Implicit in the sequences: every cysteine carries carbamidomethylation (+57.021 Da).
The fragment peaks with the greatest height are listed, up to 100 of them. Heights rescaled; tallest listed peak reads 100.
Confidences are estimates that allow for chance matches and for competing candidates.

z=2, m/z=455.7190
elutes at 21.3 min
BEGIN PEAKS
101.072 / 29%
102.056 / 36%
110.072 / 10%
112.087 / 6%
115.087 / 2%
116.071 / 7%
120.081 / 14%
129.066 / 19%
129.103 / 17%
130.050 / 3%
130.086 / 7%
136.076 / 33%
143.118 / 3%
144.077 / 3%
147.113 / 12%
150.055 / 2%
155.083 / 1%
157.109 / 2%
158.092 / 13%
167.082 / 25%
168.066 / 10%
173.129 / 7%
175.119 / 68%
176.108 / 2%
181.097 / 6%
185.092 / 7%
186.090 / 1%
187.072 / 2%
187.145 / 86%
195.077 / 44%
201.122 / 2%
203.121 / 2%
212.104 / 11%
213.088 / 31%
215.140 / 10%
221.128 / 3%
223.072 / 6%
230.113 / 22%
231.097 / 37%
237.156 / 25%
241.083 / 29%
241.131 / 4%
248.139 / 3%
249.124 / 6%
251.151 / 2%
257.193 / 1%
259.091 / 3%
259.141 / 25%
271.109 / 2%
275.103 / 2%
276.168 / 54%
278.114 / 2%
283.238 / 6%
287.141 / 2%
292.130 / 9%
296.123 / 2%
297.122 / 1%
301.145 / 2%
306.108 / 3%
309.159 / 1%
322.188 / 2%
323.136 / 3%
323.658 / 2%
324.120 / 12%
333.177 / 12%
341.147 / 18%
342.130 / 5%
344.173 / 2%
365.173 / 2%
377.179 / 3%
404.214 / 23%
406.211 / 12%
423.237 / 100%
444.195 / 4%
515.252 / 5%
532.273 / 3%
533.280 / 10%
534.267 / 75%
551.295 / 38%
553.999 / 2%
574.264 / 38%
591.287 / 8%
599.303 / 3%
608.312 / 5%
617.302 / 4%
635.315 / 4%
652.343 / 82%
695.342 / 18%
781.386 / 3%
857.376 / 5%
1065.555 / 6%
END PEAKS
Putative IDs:
#1 EETQFTR (confidence 0.99)
Mods: none; Error: +4.6 ppm; Backbone bonds with an ion: 6 of 6; From protein: Chaperone protein ClpB (clpB, A0AA87TF51); Location: 485-491; Precursor neutral mass: 909.423 Da
Matched peaks: 101.07 [imm Q]; 102.06 [a1]; 112.09 [imm R-NH3]; 120.08 [imm F]; 157.11 [y1-H2O]; 158.09 [y1-NH3]; 175.12 [y1]; 212.10 [int TQ-H2O]; 221.13 [int FT-CO]; 230.11 [int TQ]; 231.10 [a2]; 241.08 [b2-H2O]; 249.12 [int FT]; 259.09 [b2]; 259.14 [y2-NH3]; 276.17 [y2]; 342.13 [b3-H2O]; 406.21 [y3-NH3]; 423.24 [y3]; 533.28 [y4-H2O]; 534.27 [y4-NH3]; 551.30 [y4]; 635.32 [y5-NH3]; 652.34 [y5]; 781.39 [y6]
Probable co-eluting peptide: TLYQAGEK, charge 2, m/z 455.24; its peaks: 147.11 [y1]; 215.14 [b2]; 333.18 [y3]; 404.21 [y4]; 532.27 [y5]; 695.34 [y6]

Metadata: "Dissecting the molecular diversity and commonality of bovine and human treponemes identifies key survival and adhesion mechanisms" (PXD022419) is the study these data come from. Conditions of this sample: material: cell pellet. The digestion used trypsin. Instrument: Q Exactive.